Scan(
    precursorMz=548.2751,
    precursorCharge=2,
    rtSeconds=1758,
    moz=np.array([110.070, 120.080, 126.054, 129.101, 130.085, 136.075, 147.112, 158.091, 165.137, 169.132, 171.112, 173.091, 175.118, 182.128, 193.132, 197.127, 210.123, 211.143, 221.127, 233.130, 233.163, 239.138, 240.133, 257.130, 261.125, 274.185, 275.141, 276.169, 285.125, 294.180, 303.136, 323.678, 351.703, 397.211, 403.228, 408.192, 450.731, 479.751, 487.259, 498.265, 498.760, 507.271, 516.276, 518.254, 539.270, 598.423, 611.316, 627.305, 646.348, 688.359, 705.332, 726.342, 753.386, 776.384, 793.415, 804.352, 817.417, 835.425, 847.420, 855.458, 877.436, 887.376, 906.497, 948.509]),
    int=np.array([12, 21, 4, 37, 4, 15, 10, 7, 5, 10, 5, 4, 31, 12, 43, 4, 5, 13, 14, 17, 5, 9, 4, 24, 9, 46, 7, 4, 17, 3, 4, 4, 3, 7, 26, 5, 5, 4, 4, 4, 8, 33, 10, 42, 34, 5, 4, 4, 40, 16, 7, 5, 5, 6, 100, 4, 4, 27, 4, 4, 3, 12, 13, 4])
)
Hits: {"(+42.01)-M(+15.99)LFKDEVR": "probable, 90%"}
Modifications: acetylation on the N-terminus and oxidation on M1
Theoretical neutral mass: 1094.5430 Da
Matched intensity: 50%
Backbone bonds with an ion: 7 of 7
Source protein: GMP synthase [glutamine-hydrolyzing] (guaA, A5FHB4)
Residues the ladder does not order: none
Fragment matches:
| m/z | ion |
|---|---|
| 175.118 | y1 |
| 274.185 | y2 |
| 403.228 | y3 |
| 518.254 | y4 |
| 646.348 | y5 |
| 323.678 | y5++ |
| 793.415 | y6 |
| 397.211 | y6++ |
| 906.497 | y7 |
| 303.136 | b2 |
| 158.091 | y1-NH3 |
| 776.384 | y6-NH3 |
| 239.138 | b2-CH4SO |
| 285.125 | b2-H2O |
| 804.352 | b6-H2O |
| 275.141 | a2 |
| 516.276 | parent-CH4SO++ |
| 539.270 | parent-H2O++ |
| 276.169 | internal FK |
| 120.080 | immonium F |

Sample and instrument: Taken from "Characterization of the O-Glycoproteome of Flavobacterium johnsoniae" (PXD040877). The material is from Flavobacterium johnsoniae UW101. Sample conditions: strain: UW101; material: soluble fraction; extract: SDS-PAGE gel bands, trypsin digest. Digested with trypsin. Spectra were acquired on Orbitrap Fusion Lumos.